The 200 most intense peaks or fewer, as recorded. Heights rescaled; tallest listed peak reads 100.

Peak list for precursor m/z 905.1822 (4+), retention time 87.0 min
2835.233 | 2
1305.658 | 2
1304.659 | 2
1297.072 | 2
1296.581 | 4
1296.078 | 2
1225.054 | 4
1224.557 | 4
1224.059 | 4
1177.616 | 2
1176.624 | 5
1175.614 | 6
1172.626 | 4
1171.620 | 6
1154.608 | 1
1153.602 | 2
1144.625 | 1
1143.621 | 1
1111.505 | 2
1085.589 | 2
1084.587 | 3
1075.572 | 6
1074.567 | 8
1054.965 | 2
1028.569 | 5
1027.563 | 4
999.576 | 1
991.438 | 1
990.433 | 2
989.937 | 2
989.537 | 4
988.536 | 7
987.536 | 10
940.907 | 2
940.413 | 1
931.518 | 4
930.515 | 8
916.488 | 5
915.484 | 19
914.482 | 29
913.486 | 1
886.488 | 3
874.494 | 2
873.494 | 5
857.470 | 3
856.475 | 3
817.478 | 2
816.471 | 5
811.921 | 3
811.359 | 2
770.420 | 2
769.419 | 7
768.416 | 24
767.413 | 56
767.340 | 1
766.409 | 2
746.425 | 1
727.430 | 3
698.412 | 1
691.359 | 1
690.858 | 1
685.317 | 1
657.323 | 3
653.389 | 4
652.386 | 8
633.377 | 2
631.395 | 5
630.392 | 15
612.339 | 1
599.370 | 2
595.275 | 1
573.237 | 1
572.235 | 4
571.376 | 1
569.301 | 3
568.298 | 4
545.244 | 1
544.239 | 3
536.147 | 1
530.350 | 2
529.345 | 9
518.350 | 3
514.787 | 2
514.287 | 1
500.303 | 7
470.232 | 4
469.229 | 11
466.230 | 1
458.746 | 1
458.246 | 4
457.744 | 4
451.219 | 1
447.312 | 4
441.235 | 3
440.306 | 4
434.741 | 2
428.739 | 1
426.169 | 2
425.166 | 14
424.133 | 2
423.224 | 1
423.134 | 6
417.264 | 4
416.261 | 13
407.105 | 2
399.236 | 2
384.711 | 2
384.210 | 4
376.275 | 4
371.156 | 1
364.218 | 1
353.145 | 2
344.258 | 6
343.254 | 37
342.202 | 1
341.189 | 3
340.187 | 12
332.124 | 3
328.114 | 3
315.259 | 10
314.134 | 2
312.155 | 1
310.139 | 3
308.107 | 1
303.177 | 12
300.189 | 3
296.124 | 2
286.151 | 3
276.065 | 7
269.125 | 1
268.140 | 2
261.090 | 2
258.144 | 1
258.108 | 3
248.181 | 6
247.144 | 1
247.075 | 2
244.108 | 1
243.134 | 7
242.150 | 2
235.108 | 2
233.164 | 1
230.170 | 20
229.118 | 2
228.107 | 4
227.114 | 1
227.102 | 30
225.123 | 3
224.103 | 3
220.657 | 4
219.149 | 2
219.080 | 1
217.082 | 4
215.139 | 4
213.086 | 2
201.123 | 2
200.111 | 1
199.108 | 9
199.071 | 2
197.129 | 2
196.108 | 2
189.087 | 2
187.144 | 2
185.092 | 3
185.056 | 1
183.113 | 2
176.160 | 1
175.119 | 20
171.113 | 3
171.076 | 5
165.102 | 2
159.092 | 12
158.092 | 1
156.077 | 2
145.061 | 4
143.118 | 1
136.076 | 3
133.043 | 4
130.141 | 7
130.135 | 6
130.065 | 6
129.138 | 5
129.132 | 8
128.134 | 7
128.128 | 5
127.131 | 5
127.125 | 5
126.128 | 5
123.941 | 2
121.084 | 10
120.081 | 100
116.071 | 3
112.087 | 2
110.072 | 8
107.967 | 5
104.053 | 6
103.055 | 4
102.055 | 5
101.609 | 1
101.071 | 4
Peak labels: Q immonium = 101.071, E immonium = 102.055, M immonium = 104.053, R-NH3 immonium = 112.087, F immonium = 120.081, F immonium isotope = 121.084, reporter ion = 126.128, reporter ion = 127.125, reporter ion = 127.131, reporter ion = 128.128, reporter ion = 128.134, reporter ion = 129.132, reporter ion = 129.138, reporter ion = 130.135, reporter ion = 130.141, C(cam) immonium = 133.043, LG-CO internal = 143.118, GS internal = 145.061, y1-NH3 = 158.092, W immonium = 159.092, TS-H2O internal = 171.076, LG internal = 171.113, y1 = 175.119, SP internal = 185.092, TI-CO internal = 187.144, TS internal = 189.087, TI-H2O internal = 197.129, PE-CO internal = 199.108, PE-CO internal isotope = 200.111, EV-CO internal = 201.123, PD internal = 213.086, TI internal = 215.139, VF-CO internal = 219.149, EL-H2O internal = 225.123, PE internal = 227.102, PE internal isotope = 228.107, EV internal = 229.118, whole tag = 230.170, IQ internal = 242.150, EL internal = 243.134, GW internal = 244.108, VF internal = 247.144, LGS internal = 258.144, ME internal = 261.090, y2-NH3 = 286.151, SPE-H2O internal = 296.124, y2 = 303.177, FC[+57.0215] internal = 308.107, PPD internal = 310.139, SPE internal = 314.134, a1 = 315.259, PDD internal = 328.114, PEL internal = 340.187, PEL internal isotope = 341.189, LEV internal = 342.202, b1 = 343.254, b1 isotope = 344.258, GSPE internal = 371.156, y3-NH3 = 399.236, y3 = 416.261, y3 isotope = 417.264, PPDD internal = 425.166, PPDD internal isotope = 426.169, y7-NH3++ = 428.739, b2 = 440.306, PELE internal = 469.229, PELE internal isotope = 470.232, y4 = 529.345, y4 isotope = 530.350, PELEV internal = 568.298, PELEV internal isotope = 569.301, PPDDF internal = 572.235, PPDDF internal isotope = 573.237, y5 = 630.392, y5 isotope = 631.395, b4 = 652.386, b4 isotope = 653.389, PPDDFL internal = 685.317, b5 = 767.413, b5 isotope = 768.416, b5 2nd isotope = 769.419, b5 3rd isotope = 770.420, y6 = 816.471, y6 isotope = 817.478, y7 = 873.494, y7 isotope = 874.494, a6 = 886.488, y8-NH3 = 913.486, b6 = 914.482, b6 isotope = 915.484, b6 2nd isotope = 916.488, y8 = 930.515, y8 isotope = 931.518, y16++ = 940.413, y16++ isotope = 940.907, y9 = 987.536, y9 isotope = 988.536, y9 2nd isotope = 989.537, y17++ = 989.937, y17++ isotope = 990.433, a7 = 999.576, b7 = 1027.563, b7 isotope = 1028.569, y10 = 1074.567, y10 isotope = 1075.572, b8 = 1084.587, b8 isotope = 1085.589, a9 = 1143.621, a9 isotope = 1144.625, b9-H2O = 1153.602, b9-H2O isotope = 1154.608, b9 = 1171.620, b9 isotope = 1172.626, y11 = 1175.614, y11 isotope = 1176.624, y21++ = 1224.059, y21++ isotope = 1224.557, y21++ 2nd isotope = 1225.054, y23++ = 1296.078, y23++ isotope = 1296.581, y23++ 2nd isotope = 1297.072, y12 = 1304.659, y12 isotope = 1305.658
Peptide: [+229.1629]-LPPDDFLGSPELEVFC[+57.0215]DMETSGGGWTIIQR plus a sodium ion in place of a proton (+21.982 Da), site not determined (90%)
Protein: Angiopoietin-related protein 7 (ANGPTL7, O43827); Species: Homo sapiens; Precursor neutral mass: 3616.700 Da

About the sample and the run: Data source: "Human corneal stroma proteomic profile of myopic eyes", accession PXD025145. Source species: Homo sapiens. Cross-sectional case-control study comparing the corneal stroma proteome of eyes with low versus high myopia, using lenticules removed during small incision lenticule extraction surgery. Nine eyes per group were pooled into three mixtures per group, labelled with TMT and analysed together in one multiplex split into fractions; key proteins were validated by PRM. Recorded for this sample: run type: fraction series; material: corneal stroma tissue (surgical lenticule); clinical group: myopia; tmt channels: low myopia (3 pools) and high myopia (3 pools); fraction: fraction 11. Digested with trypsin. The spectra come from Q Exactive, and fragmentation was by HCD.